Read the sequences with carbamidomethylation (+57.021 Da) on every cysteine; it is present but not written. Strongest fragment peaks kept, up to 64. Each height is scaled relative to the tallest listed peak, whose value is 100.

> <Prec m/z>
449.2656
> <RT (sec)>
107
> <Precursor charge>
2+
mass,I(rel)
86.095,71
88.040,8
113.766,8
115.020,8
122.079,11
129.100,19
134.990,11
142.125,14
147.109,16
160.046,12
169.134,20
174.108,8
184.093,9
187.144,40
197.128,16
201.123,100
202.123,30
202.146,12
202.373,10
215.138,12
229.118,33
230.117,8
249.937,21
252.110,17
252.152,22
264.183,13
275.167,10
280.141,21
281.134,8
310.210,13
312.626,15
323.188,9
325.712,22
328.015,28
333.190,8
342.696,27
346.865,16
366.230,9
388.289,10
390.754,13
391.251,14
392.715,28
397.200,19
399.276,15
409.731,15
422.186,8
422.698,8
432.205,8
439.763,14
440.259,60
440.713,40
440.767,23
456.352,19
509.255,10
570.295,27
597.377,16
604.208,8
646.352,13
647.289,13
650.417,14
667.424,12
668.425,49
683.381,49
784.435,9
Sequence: LTLASHQK [strong]
Modified residues: none
Elemental formula: C39H68N12O12
Monoisotopic mass: 896.5080 Da
Precursor mass error: +9.7 ppm
Explained intensity: 30%
Bond coverage: 5 of 7
Fragment matches:
ion	m/z
y1	147.109
y2	275.167
y5	570.295
y6	683.381
y7	784.435
y7++	392.715
b2	215.138
y1-H2O	129.100
y6-H2O++	333.190
b2-H2O	197.128
b3-H2O	310.210
a2	187.144
precursor-H2O++	440.259
immonium L/I	86.095

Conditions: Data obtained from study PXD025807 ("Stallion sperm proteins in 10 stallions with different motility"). Organism: Equus caballus. The sample: material: spermatozoa; method: reversed-phase UHPLC, positive ESI, Q-TOF, auto MS/MS, label-free. The digest was prepared with trypsin. Acquired with CID fragmentation.